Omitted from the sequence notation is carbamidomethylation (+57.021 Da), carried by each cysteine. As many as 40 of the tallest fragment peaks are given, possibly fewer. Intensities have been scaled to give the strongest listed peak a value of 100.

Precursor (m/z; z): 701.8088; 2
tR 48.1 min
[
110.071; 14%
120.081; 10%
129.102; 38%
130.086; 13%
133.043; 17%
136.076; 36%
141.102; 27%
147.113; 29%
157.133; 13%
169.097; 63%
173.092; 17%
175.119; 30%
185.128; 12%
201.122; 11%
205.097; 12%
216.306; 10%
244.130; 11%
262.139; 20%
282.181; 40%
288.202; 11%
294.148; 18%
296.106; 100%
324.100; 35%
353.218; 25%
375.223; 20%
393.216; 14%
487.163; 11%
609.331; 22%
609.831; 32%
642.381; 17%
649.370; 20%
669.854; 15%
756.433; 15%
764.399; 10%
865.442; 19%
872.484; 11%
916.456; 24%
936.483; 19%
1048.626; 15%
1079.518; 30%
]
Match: CYYCNGPILDK - 0.99
Mods: only the fixed ones; Molecular formula: C61H91N15O19S2; Theoretical neutral mass: 1401.6057 Da; Backbone bonds with an ion: 6 of 10; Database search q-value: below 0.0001; Protein: Paxillin (Pxn, Q8VI36); Taxon: Mus musculus; Order taken from the database: C1-Y2, C4-N5, G6-I8
Assigned peaks: 129.102 is y1-H2O | 130.086 is y1-NH3 | 133.043 is a1 | 136.076 is imm Y | 147.113 is y1 | 244.130 is y2-H2O | 262.139 is y2 | 296.106 is a2 | 324.100 is b2 | 375.223 is y3 | 487.163 is b3 | 642.381 is y6 | 916.456 is y8 | 1079.518 is y9
Another precursor seems to contribute: LAPALATGNTVVM(ox)K/2 at m/z 701.39, with 185.128 is b2 | 282.181 is b3 | 294.148 is y2 | 353.218 is b4 | 393.216 is y3 | 764.399 is y7 | 865.442 is y8 | 936.483 is y9

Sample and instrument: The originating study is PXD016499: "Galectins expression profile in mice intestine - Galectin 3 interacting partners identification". Sample organism: Mus musculus. The sample: strain: C57BL/6; material: jejunum enterocytes. The digest was prepared with trypsin. MS2 fragmentation method: HCD.